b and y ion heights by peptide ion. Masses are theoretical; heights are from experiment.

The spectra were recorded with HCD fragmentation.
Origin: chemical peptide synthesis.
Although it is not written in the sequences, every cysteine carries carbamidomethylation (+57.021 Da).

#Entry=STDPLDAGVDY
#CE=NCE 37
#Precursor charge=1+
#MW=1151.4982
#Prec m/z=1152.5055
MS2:
(182.081 30%) <y1>
(189.087 17%) <b2>
(297.108 63%) <y2>
(304.114 100%) <b3>
(401.167 80%) <b4>
(514.251 24%) <b5>
(524.235 11%) <y5>
(629.278 13%) <b6>
(700.315 19%) <b7>
(757.336 24%) <b8>
$$$$

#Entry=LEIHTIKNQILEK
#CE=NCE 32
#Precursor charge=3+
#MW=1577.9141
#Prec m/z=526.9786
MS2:
(147.113 56%) <y1>
(243.134 100%) <b2>
(276.155 21%) <y2>
(389.239 32%) <y3>
(436.764 12%) <y7++>
(475.277 9%) <b8++>
(493.277 9%) <b4>
(502.324 18%) <y4>
(539.306 15%) <b9++>
(543.830 32%) <y9++>
(594.325 24%) <b5>
(595.848 18%) <b10++>
(612.359 94%) <y10++>
(630.382 18%) <y5>
(652.390 6%) <b11++>
(668.901 76%) <y11++>
(707.409 9%) <b6>
(733.422 65%) <y12++>
(744.425 41%) <y6>
(835.504 6%) <b7>
(872.520 32%) <y7>
(949.547 9%) <b8>
(985.604 18%) <y8>
(1077.605 6%) <b9>
(1086.652 32%) <y9>
(1190.689 6%) <b10>
$$$$

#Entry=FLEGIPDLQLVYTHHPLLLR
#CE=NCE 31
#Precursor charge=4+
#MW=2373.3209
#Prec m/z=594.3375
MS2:
(175.119 29%) <y1>
(261.160 35%) <b2>
(306.216 12%) <y5++>
(374.745 12%) <y6++>
(443.275 18%) <y7++>
(447.224 18%) <b4>
(493.798 18%) <y8++>
(560.308 24%) <b5>
(575.330 59%) <y9++>
(605.681 100%) <y15+++>
(611.424 82%) <y5>
(624.864 65%) <y10++>
(681.406 65%) <y11++>
(745.436 18%) <y12++>
(748.483 41%) <y6>
(772.388 12%) <b7>
(801.978 18%) <y13++>
(859.491 24%) <y14++>
(885.542 12%) <y7>
(908.017 88%) <y15++>
(986.589 12%) <y8>
(1149.653 18%) <y9>
(1248.721 6%) <y10>
$$$$

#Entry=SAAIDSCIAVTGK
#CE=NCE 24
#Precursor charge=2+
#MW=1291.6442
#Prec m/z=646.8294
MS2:
(147.113 13%) <y1>
(159.076 20%) <b2>
(204.134 9%) <y2>
(230.114 56%) <b3>
(305.182 25%) <y3>
(343.198 16%) <b4>
(404.250 5%) <y4>
(458.225 10%) <b5>
(475.287 9%) <y5>
(532.276 9%) <y10++>
(567.795 6%) <y11++>
(748.402 10%) <y7>
(835.434 26%) <y8>
(950.461 100%) <y9>
(1063.545 31%) <y10>
(1134.582 19%) <y11>
(1146.546 12%) <b12>
$$$$

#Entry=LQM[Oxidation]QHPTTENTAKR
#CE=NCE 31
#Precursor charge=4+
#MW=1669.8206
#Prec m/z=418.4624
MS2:
(175.119 23%) <y1>
(187.629 4%) <y3++>
(238.153 9%) <y4++>
(242.150 17%) <b2>
(295.174 15%) <y5++>
(303.214 22%) <y2>
(327.655 1%) <b5++>
(339.849 40%) <y9+++>
(359.696 5%) <y6++>
(374.251 37%) <y3>
(385.535 8%) <y10+++>
(410.220 20%) <y7++>
(426.705 1%) <b7++>
(428.221 3%) <y11+++>
(460.743 23%) <y8++>
(475.299 32%) <y4>
(477.229 28%) <b8++>
(499.577 2%) <b13+++>
(509.270 100%) <y9++>
(517.244 2%) <b4>
(519.919 6%) <y13+++>
(541.750 1%) <b9++>
(577.799 17%) <y10++>
(589.342 43%) <y5>
(641.829 3%) <y11++>
(654.303 5%) <b5>
(715.346 3%) <y12++>
(718.384 21%) <y6>
(819.432 30%) <y7>
(920.480 16%) <y8>
(1017.532 12%) <y9>
$$$$

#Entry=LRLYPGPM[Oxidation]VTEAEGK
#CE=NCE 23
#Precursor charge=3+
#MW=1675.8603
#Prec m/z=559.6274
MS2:
(147.113 2%) <y1>
(204.134 9%) <y2>
(270.192 1%) <b2>
(317.656 5%) <y6++>
(322.200 3%) <b5++>
(333.177 2%) <y3>
(350.711 7%) <b6++>
(367.190 4%) <y7++>
(383.277 3%) <b3>
(399.237 19%) <b7++>
(404.214 7%) <y4>
(472.755 54%) <b8++>
(489.234 100%) <y9++>
(522.289 23%) <b9++>
(533.257 14%) <y5>
(546.340 53%) <b4>
(566.271 66%) <y11++>
(572.813 11%) <b10++>
(634.304 47%) <y6>
(637.334 4%) <b11++>
(643.393 1%) <b5>
(647.803 3%) <y12++>
(672.853 3%) <b12++>
(700.414 69%) <b6>
(733.373 35%) <y7>
(737.374 5%) <b13++>
(782.395 2%) <y14++>
(880.408 10%) <y8>
(944.502 9%) <b8>
(977.461 4%) <y9>
(1034.482 4%) <y10>
(1043.571 2%) <b9>
$$$$

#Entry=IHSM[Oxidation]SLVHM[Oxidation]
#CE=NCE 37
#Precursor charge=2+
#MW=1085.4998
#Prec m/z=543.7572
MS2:
(251.150 100%) <b2>
(303.112 80%) <y2>
(338.182 19%) <b3>
(402.181 12%) <y3>
(485.218 2%) <b4>
(487.215 13%) <y8++>
(515.265 3%) <y4>
(572.250 14%) <b5>
(602.297 6%) <y5>
(685.334 18%) <b6>
(749.332 3%) <y6>
(784.402 10%) <b7>
(836.364 13%) <y7>
$$$$

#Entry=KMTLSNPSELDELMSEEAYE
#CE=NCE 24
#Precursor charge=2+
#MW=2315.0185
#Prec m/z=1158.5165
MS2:
(148.060 5%) <y1>
(260.143 3%) <b2>
(311.124 49%) <y2>
(361.190 4%) <b3>
(382.161 16%) <y3>
(474.274 14%) <b4>
(511.203 23%) <y4>
(561.307 14%) <b5>
(640.246 9%) <y5>
(673.319 9%) <b12++>
(675.349 52%) <b6>
(727.278 25%) <y6>
(729.861 16%) <b13++>
(795.381 17%) <b14++>
(838.897 12%) <b15++>
(858.319 18%) <y7>
(859.434 7%) <b8>
(903.418 19%) <b16++>
(967.940 84%) <b17++>
(971.403 11%) <y8>
(988.477 28%) <b9>
(1003.458 100%) <b18++>
(1084.990 40%) <b19++>
(1101.561 30%) <b10>
(1215.472 4%) <y10>
(1216.588 11%) <b11>
(1345.630 12%) <b12>
(1458.714 18%) <b13>
(1589.755 9%) <b14>
$$$$

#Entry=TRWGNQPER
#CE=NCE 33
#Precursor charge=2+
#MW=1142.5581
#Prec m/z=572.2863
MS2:
(175.119 100%) <y1>
(258.156 12%) <b2>
(401.214 25%) <y3>
(521.763 25%) <y8++>
(700.337 50%) <y6>
(743.358 38%) <b6>
(886.417 88%) <y7>
(969.454 38%) <b8>
$$$$